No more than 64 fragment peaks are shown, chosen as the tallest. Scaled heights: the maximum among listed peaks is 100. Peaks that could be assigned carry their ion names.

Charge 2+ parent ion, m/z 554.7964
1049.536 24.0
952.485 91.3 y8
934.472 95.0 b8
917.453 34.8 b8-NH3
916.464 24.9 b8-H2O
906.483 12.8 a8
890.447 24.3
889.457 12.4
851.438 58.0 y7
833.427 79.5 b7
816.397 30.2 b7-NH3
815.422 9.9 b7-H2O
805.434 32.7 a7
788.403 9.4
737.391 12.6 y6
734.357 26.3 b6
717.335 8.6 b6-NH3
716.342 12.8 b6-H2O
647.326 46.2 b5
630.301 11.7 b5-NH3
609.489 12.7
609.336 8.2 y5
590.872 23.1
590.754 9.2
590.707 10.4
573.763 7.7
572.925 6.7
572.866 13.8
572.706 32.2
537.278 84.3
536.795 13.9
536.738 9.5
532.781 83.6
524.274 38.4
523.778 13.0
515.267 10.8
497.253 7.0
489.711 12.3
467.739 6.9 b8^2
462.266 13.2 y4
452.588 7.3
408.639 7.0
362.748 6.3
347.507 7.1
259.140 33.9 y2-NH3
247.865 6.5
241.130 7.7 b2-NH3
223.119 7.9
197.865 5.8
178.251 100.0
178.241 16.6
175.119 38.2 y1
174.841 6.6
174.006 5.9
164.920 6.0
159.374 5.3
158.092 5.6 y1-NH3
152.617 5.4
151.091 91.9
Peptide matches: {"RTNQFSVTR": 0.99}
Molecular formula: C46H77N17O15 | Calculated mass: 1107.5785 Da | Error: -0.2 ppm | Matched intensity: 48% | Source protein: Endoplasmic reticulum-Golgi intermediate compartment protein 3 (ERGIC3, Q9Y282) | Measured neutral mass: 1107.578 Da

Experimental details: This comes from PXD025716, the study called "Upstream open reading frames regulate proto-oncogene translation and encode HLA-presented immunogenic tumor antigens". Organism: Homo sapiens. Experimental condition: material: CD34-enriched hematopoietic progenitor cells from mobilized blood; clinical group: benign (no hematological malignancy); extract: HLA class I peptides (W6/32 immunoaffinity); method: nano-LC-MS/MS, Orbitrap Fusion Lumos, CID, positive. Take into account that no protease digestion was applied to these peptides. Spectra were acquired by CID fragmentation.